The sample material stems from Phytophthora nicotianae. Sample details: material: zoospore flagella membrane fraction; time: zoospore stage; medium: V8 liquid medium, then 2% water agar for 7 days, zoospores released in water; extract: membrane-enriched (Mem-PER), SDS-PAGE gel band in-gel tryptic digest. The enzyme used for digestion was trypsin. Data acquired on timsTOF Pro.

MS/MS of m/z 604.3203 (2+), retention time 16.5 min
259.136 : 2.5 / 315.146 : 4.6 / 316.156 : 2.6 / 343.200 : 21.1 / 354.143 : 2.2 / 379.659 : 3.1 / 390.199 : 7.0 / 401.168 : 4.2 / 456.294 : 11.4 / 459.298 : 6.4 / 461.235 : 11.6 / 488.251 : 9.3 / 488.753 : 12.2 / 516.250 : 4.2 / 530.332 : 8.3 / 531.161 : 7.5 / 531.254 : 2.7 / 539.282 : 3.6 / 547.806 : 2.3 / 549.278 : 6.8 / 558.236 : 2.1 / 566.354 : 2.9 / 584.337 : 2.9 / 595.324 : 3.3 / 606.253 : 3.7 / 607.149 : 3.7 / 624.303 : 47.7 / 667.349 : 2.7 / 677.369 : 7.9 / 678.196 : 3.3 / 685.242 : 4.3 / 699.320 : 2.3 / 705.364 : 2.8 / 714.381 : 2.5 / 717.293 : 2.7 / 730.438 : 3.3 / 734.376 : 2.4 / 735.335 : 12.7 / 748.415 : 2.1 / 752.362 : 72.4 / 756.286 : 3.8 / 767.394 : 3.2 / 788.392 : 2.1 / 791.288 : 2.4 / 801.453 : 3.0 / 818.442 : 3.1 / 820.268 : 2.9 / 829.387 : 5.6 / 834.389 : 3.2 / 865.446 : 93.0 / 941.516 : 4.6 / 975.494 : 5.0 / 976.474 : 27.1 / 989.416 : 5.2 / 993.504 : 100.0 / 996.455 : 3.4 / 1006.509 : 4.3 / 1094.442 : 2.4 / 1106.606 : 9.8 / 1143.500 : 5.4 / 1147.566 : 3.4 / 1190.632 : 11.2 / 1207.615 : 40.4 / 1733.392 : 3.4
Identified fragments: y3 +NEK = 390.199; y4 +A = 461.235; y5 +Y = 624.303; y6 +Q = 752.362; y7 +L = 865.446; y8 +Q = 993.504; y9 +L = 1106.606; b3 +TLQ = 343.200; b5 +LQ = 584.337; b7 +YA = 818.442; y6-17 = 735.335; y8-18 = 975.494; y8-17 = 976.474; y8-18^2+ = 488.251; parent-18^2+ = 595.324
Best hit: TLQLQYANEK
Confidence in the match: 99%
Other contenders: -
Modifications: none
Monoisotopic mass: 1206.6245 Da
Mass error: +1.3 ppm
Matched intensity: 64%
Bonds covered: 7 of 9
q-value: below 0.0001
Precursor neutral mass: 1206.626 Da